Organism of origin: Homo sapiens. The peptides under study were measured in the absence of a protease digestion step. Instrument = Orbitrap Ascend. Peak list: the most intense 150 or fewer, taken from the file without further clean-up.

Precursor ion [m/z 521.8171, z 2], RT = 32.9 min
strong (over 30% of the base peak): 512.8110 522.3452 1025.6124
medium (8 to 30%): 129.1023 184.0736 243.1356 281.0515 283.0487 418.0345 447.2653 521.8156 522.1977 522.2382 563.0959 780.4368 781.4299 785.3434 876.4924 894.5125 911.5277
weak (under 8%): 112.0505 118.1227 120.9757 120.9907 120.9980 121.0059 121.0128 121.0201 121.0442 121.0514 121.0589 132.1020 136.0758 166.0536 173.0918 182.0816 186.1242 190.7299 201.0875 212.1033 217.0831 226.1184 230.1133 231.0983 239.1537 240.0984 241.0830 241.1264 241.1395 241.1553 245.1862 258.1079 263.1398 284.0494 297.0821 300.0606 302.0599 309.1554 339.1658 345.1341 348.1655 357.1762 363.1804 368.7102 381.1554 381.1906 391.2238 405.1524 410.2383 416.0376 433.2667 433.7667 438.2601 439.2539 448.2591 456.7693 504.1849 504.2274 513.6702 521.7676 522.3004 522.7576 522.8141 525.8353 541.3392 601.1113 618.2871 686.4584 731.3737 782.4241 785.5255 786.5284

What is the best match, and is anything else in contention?
QEVKQGKLL (prob. 98%)

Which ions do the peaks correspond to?
132.10 [y1] | 245.19 [y2] | 686.46 [y6] | 785.53 [y7] | 258.11 [b2] | 357.18 [b3] | 243.14 [b4++] | 911.53 [b8] | 541.34 [y5-NH3] | 240.10 [b2-H2O] | 241.08 [b2-NH3] | 339.17 [b3-H2O] | 780.44 [b7-H2O] | 894.51 [b8-NH3] | 447.27 [b8-H2O++] | 230.11 [a2] | 512.81 [precursor-H2O++] | 521.82 [precursor++] | 786.53 [y7 isotope]